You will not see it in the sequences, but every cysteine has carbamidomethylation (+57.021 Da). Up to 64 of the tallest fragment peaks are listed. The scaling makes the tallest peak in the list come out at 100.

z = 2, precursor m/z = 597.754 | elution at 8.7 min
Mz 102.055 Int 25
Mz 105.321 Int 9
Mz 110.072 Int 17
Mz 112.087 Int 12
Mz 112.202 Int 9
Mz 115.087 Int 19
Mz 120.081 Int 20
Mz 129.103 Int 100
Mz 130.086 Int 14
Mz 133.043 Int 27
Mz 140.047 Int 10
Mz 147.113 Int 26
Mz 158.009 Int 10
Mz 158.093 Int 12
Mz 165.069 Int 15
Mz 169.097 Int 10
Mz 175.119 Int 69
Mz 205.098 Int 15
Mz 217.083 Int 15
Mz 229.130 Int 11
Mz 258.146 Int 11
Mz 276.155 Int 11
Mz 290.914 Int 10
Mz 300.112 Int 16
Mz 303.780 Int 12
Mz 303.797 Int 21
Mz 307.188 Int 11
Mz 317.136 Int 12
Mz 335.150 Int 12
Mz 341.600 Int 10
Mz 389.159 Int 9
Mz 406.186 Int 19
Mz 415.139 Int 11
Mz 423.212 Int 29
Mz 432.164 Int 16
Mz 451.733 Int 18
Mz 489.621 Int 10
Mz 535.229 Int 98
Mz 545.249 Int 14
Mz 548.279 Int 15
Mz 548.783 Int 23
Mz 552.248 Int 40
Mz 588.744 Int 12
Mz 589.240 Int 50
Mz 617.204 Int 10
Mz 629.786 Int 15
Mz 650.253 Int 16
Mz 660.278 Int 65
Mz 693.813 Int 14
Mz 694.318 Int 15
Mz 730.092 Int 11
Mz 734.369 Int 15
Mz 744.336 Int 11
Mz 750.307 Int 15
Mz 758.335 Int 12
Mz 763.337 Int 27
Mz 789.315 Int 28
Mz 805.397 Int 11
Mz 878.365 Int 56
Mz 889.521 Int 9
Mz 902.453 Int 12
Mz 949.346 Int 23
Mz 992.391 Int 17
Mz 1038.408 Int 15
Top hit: CRDIDECAR, secure, 99%
Mods: only the fixed ones | Molecular formula: C44H75N17O18S2 | Matched intensity: 47% | Bond coverage: 7 of 8 | Order not fixed by the main ion series: C1-R2
Ions assigned: {"102.055": "E immonium", "112.087": "R-NH3 immonium", "133.043": "a1", "158.093": "y1-NH3", "175.119": "y1", "229.130": "y2-NH3", "300.112": "b2-NH3", "317.136": "b2", "389.159": "y3-NH3", "406.186": "y3", "415.139": "b3-NH3", "432.164": "b3", "535.229": "y4", "545.249": "b4", "588.744": "precursor-H2O 2+", "589.240": "precursor-NH3 2+", "650.253": "y5", "660.278": "b5", "763.337": "y6", "789.315": "b6", "878.365": "y7", "949.346": "b7"}

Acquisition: Biological source: Actinia fragacea. Experimental condition: extract: SDT buffer protein extract, trypsin digest. Digestion enzyme: trypsin. Mass spectrometer Q Exactive HF, fragmentation HCD.